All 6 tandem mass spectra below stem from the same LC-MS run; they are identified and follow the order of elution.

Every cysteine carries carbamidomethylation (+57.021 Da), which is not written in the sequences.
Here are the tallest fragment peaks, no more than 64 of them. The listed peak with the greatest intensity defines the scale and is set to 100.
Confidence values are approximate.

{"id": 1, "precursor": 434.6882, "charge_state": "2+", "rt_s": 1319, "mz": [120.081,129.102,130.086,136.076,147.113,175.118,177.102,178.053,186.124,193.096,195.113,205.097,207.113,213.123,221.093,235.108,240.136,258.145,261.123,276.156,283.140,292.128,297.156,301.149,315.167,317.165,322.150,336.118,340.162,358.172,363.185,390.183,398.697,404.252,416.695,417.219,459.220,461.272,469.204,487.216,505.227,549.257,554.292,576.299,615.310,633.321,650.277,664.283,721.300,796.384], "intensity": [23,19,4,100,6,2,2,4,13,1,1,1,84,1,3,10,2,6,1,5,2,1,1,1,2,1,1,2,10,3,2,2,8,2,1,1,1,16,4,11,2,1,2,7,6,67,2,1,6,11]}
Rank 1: FGDDASEK (prob. 90%)
Error: +0.9 ppm
Order not fixed by the main ion series: D4-A5
Assigned peaks: {"147.113": "y1", "276.156": "y2", "363.185": "y3", "549.257": "y5", "664.283": "y6", "721.300": "y7", "205.097": "b2", "129.102": "y1-H2O", "130.086": "y1-NH3", "258.145": "y2-H2O", "177.102": "a2", "292.128": "a3", "120.081": "F immonium"}

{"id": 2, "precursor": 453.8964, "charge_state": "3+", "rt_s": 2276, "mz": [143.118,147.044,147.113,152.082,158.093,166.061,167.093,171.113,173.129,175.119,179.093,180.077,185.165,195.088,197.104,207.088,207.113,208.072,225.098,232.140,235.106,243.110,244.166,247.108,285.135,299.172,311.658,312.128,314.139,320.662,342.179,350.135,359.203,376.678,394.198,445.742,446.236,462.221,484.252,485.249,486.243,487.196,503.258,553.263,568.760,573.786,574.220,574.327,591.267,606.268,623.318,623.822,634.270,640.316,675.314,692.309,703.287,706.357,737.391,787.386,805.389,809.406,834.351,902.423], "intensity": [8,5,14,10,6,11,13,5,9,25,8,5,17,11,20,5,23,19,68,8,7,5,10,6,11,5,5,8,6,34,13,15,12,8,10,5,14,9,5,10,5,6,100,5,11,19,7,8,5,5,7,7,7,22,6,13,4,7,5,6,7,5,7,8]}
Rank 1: AVQNAAITEGEEK (prob. 90%)
Error: -0.3 ppm
Taxon: Bombyx mori
Order not fixed by the main ion series: A1-V2, N4-A5, G10-E12
Assigned peaks: {"147.113": "y1", "462.221": "y4", "591.267": "y5", "692.309": "y6", "805.389": "y7", "171.113": "b2", "299.172": "b3", "484.252": "b5", "787.386": "y7-H2O", "394.198": "y7-H2O^2", "143.118": "a2"}
Probably mixed in: SHSFDFHGSPSR, 3+, precursor 454.20. Ions: y1 175.119, b2 225.098, y3 359.203, y4 446.236, y5 503.258, y6 640.316

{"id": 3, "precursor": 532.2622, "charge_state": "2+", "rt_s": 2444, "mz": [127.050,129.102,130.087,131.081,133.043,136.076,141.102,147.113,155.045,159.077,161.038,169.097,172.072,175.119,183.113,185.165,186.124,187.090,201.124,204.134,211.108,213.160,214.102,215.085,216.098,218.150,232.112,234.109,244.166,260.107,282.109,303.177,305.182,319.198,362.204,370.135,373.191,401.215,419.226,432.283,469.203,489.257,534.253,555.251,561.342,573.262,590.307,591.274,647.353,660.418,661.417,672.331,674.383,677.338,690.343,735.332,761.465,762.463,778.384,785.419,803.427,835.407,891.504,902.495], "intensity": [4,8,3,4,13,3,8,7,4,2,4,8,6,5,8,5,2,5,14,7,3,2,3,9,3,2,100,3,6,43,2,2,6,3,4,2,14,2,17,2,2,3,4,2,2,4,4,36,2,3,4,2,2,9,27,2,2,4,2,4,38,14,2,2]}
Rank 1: EVGTSTWQR (prob. 90%)
Error: +0.4 ppm
Order not fixed by the main ion series: E1-V2
Assigned peaks: {"175.119": "y1", "303.177": "y2", "489.257": "y3", "590.307": "y4", "677.338": "y5", "778.384": "y6", "835.407": "y7", "211.108": "b2-H2O", "201.124": "a2"}

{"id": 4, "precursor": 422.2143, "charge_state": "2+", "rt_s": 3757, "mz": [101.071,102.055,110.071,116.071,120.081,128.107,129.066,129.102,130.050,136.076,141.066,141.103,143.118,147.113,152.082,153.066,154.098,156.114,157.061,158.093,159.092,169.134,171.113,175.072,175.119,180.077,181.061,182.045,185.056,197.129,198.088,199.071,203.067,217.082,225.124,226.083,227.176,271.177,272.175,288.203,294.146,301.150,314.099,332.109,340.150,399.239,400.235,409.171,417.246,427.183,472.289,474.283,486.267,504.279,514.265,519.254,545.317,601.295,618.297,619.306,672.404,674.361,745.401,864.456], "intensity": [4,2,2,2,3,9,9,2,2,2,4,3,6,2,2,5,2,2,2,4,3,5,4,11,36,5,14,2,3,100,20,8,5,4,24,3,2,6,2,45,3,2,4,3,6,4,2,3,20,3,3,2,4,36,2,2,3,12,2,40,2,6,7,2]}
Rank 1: [Gln->pyro-Glu]-QLDSEIR (prob. 99%)
Error: +0.8 ppm
Order not fixed by the main ion series: Q1-L2
Assigned peaks: {"175.119": "y1", "288.203": "y2", "417.246": "y3", "504.279": "y4", "619.306": "y5", "225.124": "b2", "340.150": "b3", "427.183": "b4", "158.093": "y1-NH3", "271.177": "y2-NH3", "399.239": "y3-H2O", "486.267": "y4-H2O", "601.295": "y5-H2O", "301.150": "y5-H2O^2", "409.171": "b4-H2O", "197.129": "a2", "175.072": "int. DS-CO", "185.056": "int. DS-H2O", "199.071": "int. SE-H2O", "203.067": "int. DS", "217.082": "int. SE", "314.099": "int. DSE-H2O", "332.109": "int. DSE", "101.071": "Q immonium", "102.055": "E immonium"}
Probably mixed in: VAEAWLR, 2+, precursor 422.74. Ions: b2 171.113, y3 474.283, y4 545.317, y5 674.361, y6 745.401

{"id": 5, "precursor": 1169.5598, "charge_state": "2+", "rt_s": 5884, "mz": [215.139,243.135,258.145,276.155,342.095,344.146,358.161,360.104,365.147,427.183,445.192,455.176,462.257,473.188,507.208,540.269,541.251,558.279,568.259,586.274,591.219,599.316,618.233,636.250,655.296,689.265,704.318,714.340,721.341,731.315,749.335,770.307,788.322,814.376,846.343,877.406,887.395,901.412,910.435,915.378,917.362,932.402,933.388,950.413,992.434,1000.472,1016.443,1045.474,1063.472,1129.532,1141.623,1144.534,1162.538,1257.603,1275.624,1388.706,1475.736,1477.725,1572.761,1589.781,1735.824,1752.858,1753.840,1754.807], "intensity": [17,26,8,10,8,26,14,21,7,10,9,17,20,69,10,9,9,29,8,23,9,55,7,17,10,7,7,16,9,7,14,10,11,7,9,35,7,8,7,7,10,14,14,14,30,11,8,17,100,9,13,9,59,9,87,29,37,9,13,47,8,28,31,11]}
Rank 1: LEDDLYNSILVADYDHSVEK (prob. 99%)
Error: +1.6 ppm
Taxon: Bombyx mori
Order not fixed by the main ion series: L1-E2, S17-V18, E19-K20
Assigned peaks: {"276.155": "y2", "462.257": "y4", "599.316": "y5", "714.340": "y6", "877.406": "y7", "992.434": "y8", "1063.472": "y9", "1162.538": "y10", "1388.706": "y12", "1475.736": "y13", "1589.781": "y14", "1752.858": "y15", "243.135": "b2", "358.161": "b3", "473.188": "b4", "586.274": "b5", "749.335": "b6", "950.413": "b8", "258.145": "y2-H2O", "1144.534": "y10-H2O", "1257.603": "y11-H2O", "1572.761": "y14-NH3", "1735.824": "y15-NH3", "455.176": "b4-H2O", "568.259": "b5-H2O", "932.402": "b8-H2O", "933.388": "b8-NH3", "215.139": "a2", "445.192": "a4", "558.279": "a5", "721.341": "a6", "342.095": "int. EDD-H2O", "344.146": "int. DDL", "360.104": "int. EDD", "365.147": "int. YNS", "507.208": "int. DDLY"}

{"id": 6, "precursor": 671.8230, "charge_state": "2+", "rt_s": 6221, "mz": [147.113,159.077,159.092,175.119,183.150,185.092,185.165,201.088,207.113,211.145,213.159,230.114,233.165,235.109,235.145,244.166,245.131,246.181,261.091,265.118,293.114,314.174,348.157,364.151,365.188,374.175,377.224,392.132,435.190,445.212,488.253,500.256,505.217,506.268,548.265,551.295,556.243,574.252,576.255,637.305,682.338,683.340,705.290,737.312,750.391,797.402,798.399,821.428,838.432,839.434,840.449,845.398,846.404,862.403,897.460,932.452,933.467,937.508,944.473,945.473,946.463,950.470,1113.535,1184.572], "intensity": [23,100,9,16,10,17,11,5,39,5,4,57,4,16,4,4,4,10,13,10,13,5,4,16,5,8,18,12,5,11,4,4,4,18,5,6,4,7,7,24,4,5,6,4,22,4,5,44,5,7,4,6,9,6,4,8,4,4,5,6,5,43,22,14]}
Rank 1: SAAYEALMEMVK (prob. 99%)
Error: +0.4 ppm
Order not fixed by the main ion series: S1-A2
Assigned peaks: {"147.113": "y1", "246.181": "y2", "377.224": "y3", "506.268": "y4", "637.305": "y5", "750.391": "y6", "821.428": "y7", "950.470": "y8", "1113.535": "y9", "1184.572": "y10", "159.077": "b2", "230.114": "b3", "488.253": "y4-H2O", "932.452": "y8-H2O", "548.265": "y9-H2O^2", "201.088": "int. EA", "207.113": "int. AY-CO", "235.109": "int. AY", "245.131": "int. LM", "261.091": "int. ME", "265.118": "int. YE-CO", "293.114": "int. YE", "314.174": "int. EAL", "364.151": "int. AYE", "374.175": "int. LME", "392.132": "int. MEM", "435.190": "int. AAYE", "445.212": "int. EALM", "505.217": "int. LMEM"}
Probably mixed in: IVSM[Oxidation]HALSPIVYMNYVR, 3+, precursor 670.35. Ions: y1 175.119, b2 213.159, y4 551.295, y5 682.338, y6 845.398, y7 944.473

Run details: The biological material was derived from Bombyx mori. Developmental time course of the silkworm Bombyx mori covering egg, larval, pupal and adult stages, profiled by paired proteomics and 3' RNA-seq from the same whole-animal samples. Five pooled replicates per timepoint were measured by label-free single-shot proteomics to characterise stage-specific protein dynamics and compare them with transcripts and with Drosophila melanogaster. The digesting enzyme was trypsin. Acquisition: HCD on Orbitrap Exploris 480.